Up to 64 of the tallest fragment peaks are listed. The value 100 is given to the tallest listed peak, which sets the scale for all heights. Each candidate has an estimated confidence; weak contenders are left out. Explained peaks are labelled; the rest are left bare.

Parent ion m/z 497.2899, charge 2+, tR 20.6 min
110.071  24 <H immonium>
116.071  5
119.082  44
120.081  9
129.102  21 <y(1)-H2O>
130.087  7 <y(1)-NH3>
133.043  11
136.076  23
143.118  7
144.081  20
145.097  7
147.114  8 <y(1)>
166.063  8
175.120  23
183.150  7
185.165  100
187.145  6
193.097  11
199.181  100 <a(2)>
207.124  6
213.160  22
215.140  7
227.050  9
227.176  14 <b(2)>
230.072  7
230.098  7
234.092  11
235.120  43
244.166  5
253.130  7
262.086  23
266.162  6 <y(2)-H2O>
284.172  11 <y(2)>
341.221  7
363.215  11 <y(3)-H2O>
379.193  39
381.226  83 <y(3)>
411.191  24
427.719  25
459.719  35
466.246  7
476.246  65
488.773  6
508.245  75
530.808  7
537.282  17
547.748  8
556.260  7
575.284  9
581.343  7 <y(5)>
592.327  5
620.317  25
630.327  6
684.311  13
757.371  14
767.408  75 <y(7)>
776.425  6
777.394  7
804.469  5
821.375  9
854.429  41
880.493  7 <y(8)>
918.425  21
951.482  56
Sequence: LIGETVPHK
Match confidence: 99%
Mods: none | Formula: C45H76N12O13 | Monoisotopic mass: 992.5655 Da | Matched intensity: 28% | Bonds covered: 6 of 8 | Source protein: NAD(+) hydrolase sarm1 (Sarm, Q6IDD9) | Protein positions: 674-682 | Precursor neutral mass: 992.565 Da | Stretches of unproven order: G3-E4, T5-V6

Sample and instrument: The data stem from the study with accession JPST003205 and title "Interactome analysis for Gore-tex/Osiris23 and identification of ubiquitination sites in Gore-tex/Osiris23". Sample source (organism): Drosophila melanogaster. Digest: trypsin.